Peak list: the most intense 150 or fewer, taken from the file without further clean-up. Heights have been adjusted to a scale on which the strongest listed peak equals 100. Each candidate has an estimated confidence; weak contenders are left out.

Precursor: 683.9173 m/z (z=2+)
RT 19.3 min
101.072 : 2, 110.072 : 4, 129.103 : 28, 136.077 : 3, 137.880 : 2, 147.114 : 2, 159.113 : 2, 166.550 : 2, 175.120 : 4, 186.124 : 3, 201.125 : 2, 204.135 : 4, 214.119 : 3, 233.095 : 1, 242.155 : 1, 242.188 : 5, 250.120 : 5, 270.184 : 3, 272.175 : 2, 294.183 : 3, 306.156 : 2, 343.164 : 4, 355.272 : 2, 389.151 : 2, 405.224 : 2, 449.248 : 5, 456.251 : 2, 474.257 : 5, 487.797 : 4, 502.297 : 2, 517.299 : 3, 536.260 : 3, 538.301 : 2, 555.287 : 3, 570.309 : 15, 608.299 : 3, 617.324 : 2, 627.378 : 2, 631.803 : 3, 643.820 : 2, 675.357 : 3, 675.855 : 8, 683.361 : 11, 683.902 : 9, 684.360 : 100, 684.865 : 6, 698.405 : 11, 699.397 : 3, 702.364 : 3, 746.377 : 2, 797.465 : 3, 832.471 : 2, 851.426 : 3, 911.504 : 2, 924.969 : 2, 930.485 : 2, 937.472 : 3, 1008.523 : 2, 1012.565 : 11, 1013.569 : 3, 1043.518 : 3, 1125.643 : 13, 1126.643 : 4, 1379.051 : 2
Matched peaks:
- y1, 147.114
- y2, 294.183
- y6, 698.405
- y7, 797.465
- y8, 911.504
- y8^2, 456.251
- y9, 1012.565
- y10, 1125.643
- y11^2, 627.378
- b2, 242.188
- b3, 355.272
- b9^2, 487.797
- y1-H2O, 129.103
- int(PAH), 306.156
- int(VPAH), 405.224
- immonium H, 110.072
- y9 13C, 1013.569
- y10 13C, 1126.643
Matches: {"IKITNVPAHVFK": "almost certain, 99%"}
Modified residues: none
Chemical formula: C65H107N17O15
Calculated mass: 1365.8133 Da
Intensity explained: 29%
Observed mass: 1365.820 Da
Stretches of unproven order: P7-H9

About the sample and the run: This sample is of Acididesulfobacillus acetoxydans origin. Conditions of this sample: strain: DSM 29876; material: cells; medium: anoxic basal medium with glycerol and yeast extract; time: mid-exponential phase; treatment: sulfate as electron acceptor (20 mM sulfate). Proteolytic enzyme: trypsin. The fragmentation method was HCD, and the measurements were made on Orbitrap Exploris 480.